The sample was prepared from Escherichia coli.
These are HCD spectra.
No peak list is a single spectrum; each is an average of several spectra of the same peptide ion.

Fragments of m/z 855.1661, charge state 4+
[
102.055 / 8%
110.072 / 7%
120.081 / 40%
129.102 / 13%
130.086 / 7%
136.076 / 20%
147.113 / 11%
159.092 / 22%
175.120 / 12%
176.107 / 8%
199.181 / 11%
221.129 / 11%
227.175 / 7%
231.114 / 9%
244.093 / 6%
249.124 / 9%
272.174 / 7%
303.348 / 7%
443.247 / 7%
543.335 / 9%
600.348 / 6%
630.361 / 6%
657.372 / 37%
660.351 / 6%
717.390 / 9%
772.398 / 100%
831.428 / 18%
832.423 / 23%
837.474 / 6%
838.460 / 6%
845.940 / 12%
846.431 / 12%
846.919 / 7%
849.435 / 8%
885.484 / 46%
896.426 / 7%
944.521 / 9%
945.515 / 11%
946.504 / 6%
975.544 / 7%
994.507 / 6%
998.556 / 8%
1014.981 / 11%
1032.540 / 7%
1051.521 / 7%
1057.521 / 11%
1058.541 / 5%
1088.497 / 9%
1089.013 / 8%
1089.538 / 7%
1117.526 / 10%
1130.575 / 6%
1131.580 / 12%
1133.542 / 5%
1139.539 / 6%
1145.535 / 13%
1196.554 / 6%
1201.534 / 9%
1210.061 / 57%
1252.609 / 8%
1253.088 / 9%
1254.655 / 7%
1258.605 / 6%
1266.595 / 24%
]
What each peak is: 147.113 is y1 +K | 543.335 is y4 +PWL | 272.174 is y4^2 | 600.348 is y5 +G | 657.372 is y6 +G | 772.398 is y7 +D | 885.484 is y8 +I | 443.247 is y8^2 | 998.556 is y9 +L | 249.124 is b2 +FT | 1089.013 is b18^2 | 1117.526 is b19^2 +G | 129.102 is y1-18 | 130.086 is y1-17 | 1130.575 is y20-18^2 | 1252.609 is y22-17^2 | 231.114 is b2-18 | 1201.534 is b21-18^2 | 1258.605 is b22-17^2 | 221.129 is a2 | 199.181 is internal LI-28 | 227.175 is internal LI | 244.093 is internal GGE | 102.055 is imm. E | 120.081 is imm. F | 136.076 is imm. Y | 159.092 is imm. W
What it could be:
1) FTEGAF[Deamidated]KDWGYQLAREEFGGELIDGGPWLK: 90%
Chemical formula: C160H225N37O47 | Protein match: Isocitrate dehydrogenase [NADP] (icd, P08200) | Species: Escherichia coli